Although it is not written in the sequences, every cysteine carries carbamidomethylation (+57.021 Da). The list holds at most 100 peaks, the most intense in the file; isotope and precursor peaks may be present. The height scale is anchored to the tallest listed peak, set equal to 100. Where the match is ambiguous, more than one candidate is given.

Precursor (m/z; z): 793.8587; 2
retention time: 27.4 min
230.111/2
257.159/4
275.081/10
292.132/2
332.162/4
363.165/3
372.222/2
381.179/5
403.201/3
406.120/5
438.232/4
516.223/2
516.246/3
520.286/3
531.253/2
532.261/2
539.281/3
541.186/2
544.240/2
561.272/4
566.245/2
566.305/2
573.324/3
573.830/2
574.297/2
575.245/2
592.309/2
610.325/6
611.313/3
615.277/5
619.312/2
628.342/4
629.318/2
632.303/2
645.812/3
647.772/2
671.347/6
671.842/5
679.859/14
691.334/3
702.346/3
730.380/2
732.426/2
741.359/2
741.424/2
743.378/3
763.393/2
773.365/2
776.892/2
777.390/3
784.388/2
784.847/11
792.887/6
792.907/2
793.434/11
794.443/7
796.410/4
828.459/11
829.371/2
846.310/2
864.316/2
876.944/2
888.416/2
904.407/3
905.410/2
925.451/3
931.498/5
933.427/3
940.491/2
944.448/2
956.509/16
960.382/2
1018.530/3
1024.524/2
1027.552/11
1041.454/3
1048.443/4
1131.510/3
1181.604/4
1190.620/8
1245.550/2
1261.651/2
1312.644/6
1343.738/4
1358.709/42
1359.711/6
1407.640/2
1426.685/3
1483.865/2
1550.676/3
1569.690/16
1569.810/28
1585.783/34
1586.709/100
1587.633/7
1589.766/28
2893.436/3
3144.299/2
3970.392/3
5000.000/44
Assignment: CNMYSHALATYQK
Confidence: 0.90
Next best: none
Calculated monoisotopic mass: 1585.7017 Da
Error: +0.7 ppm
Share of listed intensity explained: 29%
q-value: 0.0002
Peak identities: 257.16 y2-H2O+ | 275.08 b2+ | 406.12 b3+ | 438.23 y3+ | 539.28 y4+ | 566.25 b10-H2O++ | 575.25 b10++ | 592.31 y5-H2O+ | 610.33 y5+ | 647.77 b11-H2O++ | 784.85 precursor-H2O++ | 846.31 b7-H2O+ | 864.32 b7+ | 931.50 y8+ | 960.38 b8-NH3+ | 1018.53 y9+ | 1048.44 b9+ | 1181.60 y10+ | 1312.64 y11+ | 1426.69 y12+ | 1586.71 precursor+

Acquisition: Sample from Adineta vaga. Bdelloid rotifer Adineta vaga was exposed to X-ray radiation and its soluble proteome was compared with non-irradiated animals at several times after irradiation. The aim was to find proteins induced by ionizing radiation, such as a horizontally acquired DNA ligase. The sample: material: whole animal soluble protein extract. Cleavage enzyme: trypsin. Note that the instrument was timsTOF Pro.